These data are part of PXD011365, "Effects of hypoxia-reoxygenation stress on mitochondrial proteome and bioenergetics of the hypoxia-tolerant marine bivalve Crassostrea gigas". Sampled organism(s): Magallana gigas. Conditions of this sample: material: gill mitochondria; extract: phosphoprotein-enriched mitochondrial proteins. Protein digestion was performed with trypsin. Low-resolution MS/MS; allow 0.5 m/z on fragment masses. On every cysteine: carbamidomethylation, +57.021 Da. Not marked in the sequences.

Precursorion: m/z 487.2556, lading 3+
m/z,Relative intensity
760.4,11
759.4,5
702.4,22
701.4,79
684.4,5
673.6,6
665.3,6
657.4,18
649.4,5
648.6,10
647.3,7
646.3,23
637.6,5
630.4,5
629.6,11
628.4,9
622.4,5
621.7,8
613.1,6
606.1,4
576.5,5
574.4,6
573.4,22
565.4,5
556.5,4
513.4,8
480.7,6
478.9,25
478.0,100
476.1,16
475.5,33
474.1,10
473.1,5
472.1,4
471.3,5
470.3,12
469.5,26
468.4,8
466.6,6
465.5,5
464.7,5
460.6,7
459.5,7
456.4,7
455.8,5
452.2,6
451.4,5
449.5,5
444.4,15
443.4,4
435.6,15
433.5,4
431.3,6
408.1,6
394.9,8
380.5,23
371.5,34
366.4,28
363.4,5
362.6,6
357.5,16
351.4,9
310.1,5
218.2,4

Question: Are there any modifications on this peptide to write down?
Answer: No modification to report.

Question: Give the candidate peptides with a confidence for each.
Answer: NSKDNSLQNQIAK
Confidence in the match: 99%

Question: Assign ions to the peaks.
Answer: 218.2 = y2+ | 351.4 = y6++ | 371.5 = b7-H2O++ | 380.5 = b7++ | 444.4 = b8++ | 451.4 = y8++ | 459.5 = y4+ | 573.4 = y5+ | 574.4 = y5+ isotope | 628.4 = b6-H2O+ | 646.3 = b6+ | 647.3 = b6+ isotope | 657.4 = b12++ | 701.4 = y6+ | 702.4 = y6+ isotope | 759.4 = b7+

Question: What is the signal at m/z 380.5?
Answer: What appears at m/z 380.5 is b7++, namely the first 7 residues (NSKDNSL), charge 2+.

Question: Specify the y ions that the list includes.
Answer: y2, y4, y5, y6 and y8.